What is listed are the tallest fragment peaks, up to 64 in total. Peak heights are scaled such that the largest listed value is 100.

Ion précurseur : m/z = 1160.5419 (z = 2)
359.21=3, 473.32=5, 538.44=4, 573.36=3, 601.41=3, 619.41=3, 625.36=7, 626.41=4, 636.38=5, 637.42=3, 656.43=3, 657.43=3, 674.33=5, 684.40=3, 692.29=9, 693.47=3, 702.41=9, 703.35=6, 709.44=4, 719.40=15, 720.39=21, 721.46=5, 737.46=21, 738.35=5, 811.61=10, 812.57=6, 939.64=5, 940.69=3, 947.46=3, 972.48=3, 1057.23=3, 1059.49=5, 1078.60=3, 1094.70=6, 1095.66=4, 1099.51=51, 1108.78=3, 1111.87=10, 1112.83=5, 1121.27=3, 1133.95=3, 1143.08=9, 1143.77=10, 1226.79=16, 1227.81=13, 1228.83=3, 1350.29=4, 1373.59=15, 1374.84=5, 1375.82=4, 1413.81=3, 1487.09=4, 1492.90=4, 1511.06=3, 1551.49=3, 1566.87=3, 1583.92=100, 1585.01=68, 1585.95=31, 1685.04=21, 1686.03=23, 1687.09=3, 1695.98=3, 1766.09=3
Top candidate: DGWNYTPLFDTAQWSFMLK
Chance of being right: 99%
Elemental formula: C110H150N24O30S | Calculated monoisotopic mass: 2319.0670 Da | Precursor error: +1.0 ppm | Intensity explained: 63% | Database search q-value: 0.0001 | Protein's organism: Trypanosoma brucei
Ions assigned:
- 359.21: b3+
- 473.32: b4+
- 538.44: y4+
- 619.41: b5-NH3+
- 625.36: y5+
- 636.38: b5+
- 637.42: b5+ 13C
- 709.44: a6+
- 719.40: b6-H2O+
- 720.39: b6-NH3+
- 721.46: b6-NH3+ 13C
- 737.46: b6+
- 738.35: b6+ 13C
- 811.61: y6+
- 812.57: y6+ 13C
- 939.64: y7+
- 940.69: y7+ 13C
- 947.46: b8+
- 1111.87: y9+
- 1112.83: y9+ 13C
- 1226.79: y10+
- 1227.81: y10+ 13C
- 1492.90: b13-NH3+
- 1566.87: y13-NH3+
- 1583.92: y13+
- 1585.01: y13+ 13C
- 1685.04: y14+
- 1686.03: y14+ 13C
- 1695.98: b14+

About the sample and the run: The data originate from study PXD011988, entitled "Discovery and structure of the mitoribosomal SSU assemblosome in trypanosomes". The material is from Trypanosoma brucei brucei TREU927. Reduction (TCEP), alkylation (iodoacetamide), Lys-C and trypsin digestion, Sep-Pak tC18 cleanup; LC-MS/MS on LTQ Orbitrap Elite, 120,000 resolution MS1, ion trap fragmentation. Experimental condition: strain: TREU927; material: affinity-purified mitoribosomal small subunit assembly intermediate. Digest: trypsin. Recorded on LTQ Orbitrap Elite. MS2 resolution: low (0.5 m/z tolerance).